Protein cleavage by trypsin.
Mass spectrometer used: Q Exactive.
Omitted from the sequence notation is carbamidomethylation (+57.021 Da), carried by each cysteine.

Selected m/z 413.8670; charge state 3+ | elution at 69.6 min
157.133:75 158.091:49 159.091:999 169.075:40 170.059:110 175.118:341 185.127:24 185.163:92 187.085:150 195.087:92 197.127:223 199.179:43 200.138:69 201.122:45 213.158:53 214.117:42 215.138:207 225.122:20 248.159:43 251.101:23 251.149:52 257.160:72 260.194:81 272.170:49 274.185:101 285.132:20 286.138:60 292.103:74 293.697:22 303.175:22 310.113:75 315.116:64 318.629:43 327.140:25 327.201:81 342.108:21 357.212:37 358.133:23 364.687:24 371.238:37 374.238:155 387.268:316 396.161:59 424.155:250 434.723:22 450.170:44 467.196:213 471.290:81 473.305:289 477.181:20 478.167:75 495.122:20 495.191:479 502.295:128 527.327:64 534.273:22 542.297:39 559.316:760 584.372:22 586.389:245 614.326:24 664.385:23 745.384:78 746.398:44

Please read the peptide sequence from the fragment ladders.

Since the precursor at m/z 413.8670 has charge 3+, its neutral mass is 1238.579 Da.

From the C-terminus, the y series, with water plus one proton (19.018) as its origin:
y1 175.118: +156.100 = R
y2 274.185: +99.067 = V
y3 387.268: +113.083 = L/I
y4 502.295: +115.027 = D
y5 559.316: +57.021 = G
Subtracting the last y ion from MH+: 680.27 = unidentified residues

b-ion ladder, read starting at the N-terminus, from a single proton (1.007):
b2 195.087: +194.080 = a gap (could be G + H, in either order)
b3 310.113: +115.026 = D
b4 424.155: +114.042 = N
b5 495.191: +71.036 = A

Across the two ladders, b 495.191 to the complement of y 559.316: 186.09 = W

From these steps alone: [gap 194.080]DNAWGDLVR. Any L could be I.

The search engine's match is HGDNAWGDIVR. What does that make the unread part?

HG accounts for the 194.080 gap (calc. 194.080).
Whole peptide: calculated 1238.579 Da, measured 1238.579.

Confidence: very strong
Peak annotations: y1-NH3 158.091; immonium W 159.091; y1 175.118; int IV-CO 185.163; b2 195.087; int IV 213.158; y2-NH3 257.160; y2 274.185; int GDI 286.138; b3-H2O 292.103; b3 310.113; int GDNA 358.133; y6-NH3^2 364.687; y3 387.268; a4 396.161; b4 424.155; a5 467.196; b5-H2O 477.181; b5-NH3 478.167; b5 495.191; y4 502.295; y5 559.316